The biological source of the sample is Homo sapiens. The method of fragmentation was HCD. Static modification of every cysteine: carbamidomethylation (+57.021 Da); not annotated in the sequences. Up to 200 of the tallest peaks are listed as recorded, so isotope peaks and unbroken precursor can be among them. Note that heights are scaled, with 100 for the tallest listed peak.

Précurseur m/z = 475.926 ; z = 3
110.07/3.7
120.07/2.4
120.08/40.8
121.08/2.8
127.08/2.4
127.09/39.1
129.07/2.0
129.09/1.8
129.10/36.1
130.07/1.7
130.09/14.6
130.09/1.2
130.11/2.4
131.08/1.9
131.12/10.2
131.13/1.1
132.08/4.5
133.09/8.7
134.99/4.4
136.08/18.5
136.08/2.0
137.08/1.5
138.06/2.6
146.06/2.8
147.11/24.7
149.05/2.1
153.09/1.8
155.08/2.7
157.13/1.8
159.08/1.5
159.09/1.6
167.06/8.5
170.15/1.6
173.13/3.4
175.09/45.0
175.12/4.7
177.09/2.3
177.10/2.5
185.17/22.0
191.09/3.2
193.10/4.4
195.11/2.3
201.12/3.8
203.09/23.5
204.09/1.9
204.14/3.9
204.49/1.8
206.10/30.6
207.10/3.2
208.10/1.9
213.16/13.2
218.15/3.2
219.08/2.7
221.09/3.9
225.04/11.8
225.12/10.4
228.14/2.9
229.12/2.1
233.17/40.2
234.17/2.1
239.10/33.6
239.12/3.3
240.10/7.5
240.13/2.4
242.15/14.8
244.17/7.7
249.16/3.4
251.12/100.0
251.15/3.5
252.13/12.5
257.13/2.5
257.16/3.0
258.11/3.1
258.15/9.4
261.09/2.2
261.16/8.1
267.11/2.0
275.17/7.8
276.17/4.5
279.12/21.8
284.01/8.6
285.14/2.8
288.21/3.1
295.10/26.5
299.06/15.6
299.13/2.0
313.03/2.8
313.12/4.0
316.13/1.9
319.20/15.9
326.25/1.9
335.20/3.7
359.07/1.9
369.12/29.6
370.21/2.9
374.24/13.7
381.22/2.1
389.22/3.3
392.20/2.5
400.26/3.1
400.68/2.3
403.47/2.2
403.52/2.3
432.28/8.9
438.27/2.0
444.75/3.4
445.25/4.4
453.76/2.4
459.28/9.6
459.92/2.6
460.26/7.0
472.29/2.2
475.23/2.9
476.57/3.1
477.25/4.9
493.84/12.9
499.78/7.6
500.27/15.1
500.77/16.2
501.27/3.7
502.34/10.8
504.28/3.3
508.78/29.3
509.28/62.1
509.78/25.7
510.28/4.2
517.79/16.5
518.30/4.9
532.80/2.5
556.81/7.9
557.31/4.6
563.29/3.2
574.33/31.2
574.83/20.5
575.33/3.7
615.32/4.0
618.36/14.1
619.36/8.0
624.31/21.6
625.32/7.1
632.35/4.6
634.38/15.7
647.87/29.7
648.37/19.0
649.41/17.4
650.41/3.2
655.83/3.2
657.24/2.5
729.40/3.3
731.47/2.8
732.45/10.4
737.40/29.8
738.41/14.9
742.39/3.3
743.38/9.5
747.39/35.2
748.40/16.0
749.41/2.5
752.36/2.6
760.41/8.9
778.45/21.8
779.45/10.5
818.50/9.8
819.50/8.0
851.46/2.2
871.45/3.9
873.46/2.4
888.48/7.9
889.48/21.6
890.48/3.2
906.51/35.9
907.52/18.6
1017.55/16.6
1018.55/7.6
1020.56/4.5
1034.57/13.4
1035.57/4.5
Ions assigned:
- y3 +KVQ, 374.24
- y4 +K, 502.34
- y5 +F, 649.41
- y6 +E, 778.45
- y7 +Q, 906.51
- y7^2, 453.76
- y8 +Q, 1034.57
- y8^2, 517.79
- y9^2 +I, 574.33
- y10^2 +F, 647.87
- b2 +MF, 279.12
- b3 +I, 392.20
- y1-H2O, 129.07
- y2-H2O, 228.14
- y2-NH3, 229.12
- y6-NH3^2, 381.22
- y7-NH3, 889.48
- y7-H2O^2, 444.75
- y7-NH3^2, 445.25
- y8-NH3, 1017.55
- y8-H2O^2, 508.78
- y8-NH3^2, 509.28
- a2, 251.12
- int IQQ, 370.21
- int FIQ, 389.22
- immonium F, 120.08
- immonium F M+1, 121.08
- a2 M+1, 252.13
- y8-NH3^2 M+1, 509.78
- y8-NH3^2 M+2, 510.28
- y9^2 M+1, 574.83
- y9^2 M+2, 575.33
- y10^2 M+1, 648.37
- y5 M+1, 650.41
- y6 M+1, 779.45
- y7-NH3 M+1, 890.48
- y7 M+1, 907.52
- y8-NH3 M+1, 1018.55
- y8 M+1, 1035.57
Sequences that fit: {"MFIQQEFKKVQ": "90%", "MFIQQEFKVKQ": "5%"}
Chemical formula: C66H104N16O17S
Theoretical neutral mass: 1424.7486 Da
Matched intensity: 37%
Backbone bonds with an ion: 8 of 10
Protein's organism: Homo sapiens
Order taken from the database: K9-Q11